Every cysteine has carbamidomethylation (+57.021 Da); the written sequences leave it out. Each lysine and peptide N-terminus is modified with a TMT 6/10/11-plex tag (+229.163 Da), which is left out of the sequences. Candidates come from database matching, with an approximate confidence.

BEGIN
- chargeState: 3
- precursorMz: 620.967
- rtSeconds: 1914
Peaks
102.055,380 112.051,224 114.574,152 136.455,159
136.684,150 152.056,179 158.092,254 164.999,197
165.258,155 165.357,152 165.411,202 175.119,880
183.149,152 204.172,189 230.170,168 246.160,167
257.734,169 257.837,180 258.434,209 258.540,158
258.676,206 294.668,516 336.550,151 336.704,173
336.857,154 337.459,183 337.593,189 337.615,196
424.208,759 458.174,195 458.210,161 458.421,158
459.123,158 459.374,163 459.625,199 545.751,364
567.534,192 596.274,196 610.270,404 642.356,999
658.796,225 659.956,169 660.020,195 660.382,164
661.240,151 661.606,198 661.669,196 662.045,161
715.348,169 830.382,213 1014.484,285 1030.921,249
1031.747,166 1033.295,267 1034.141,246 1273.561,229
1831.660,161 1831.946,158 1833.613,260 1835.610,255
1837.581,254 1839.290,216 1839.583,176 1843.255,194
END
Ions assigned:
ion	m/z
y1 +R	175.119
y5	642.356
y8 +ENE	1014.484
y11 +SGD	1273.561
b3++ +SRD	294.668
b6++ +SGD	424.208
b8++ +EN	545.751
b9++ +E	610.270
b10++ +P	658.796
y1-NH3	158.092
b6-NH3	830.382
immonium E	102.055
intact tag	230.170
Possible peptides:
- SRDSGDENEPIQER, confident, 99%
Modifications: only the fixed ones
Calculated monoisotopic mass: 1859.8812 Da
Share of listed intensity explained: 37%
Cleavages seen: 6 of 13
Stretches of unproven order: S1-D3, S4-D6, E7-N8, I11-E13

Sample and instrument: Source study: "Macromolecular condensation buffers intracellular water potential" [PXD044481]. Organism: Mus musculus. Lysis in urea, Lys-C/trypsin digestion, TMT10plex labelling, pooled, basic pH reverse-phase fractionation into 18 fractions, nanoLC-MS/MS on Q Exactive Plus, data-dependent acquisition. The sample: material: primary lung fibroblasts; tmt channels: control, hypoosmotic, hyperosmotic, low temperature, high temperature (duplicates) mixed in one run. Digest: trypsin. Method used for fragmentation: HCD.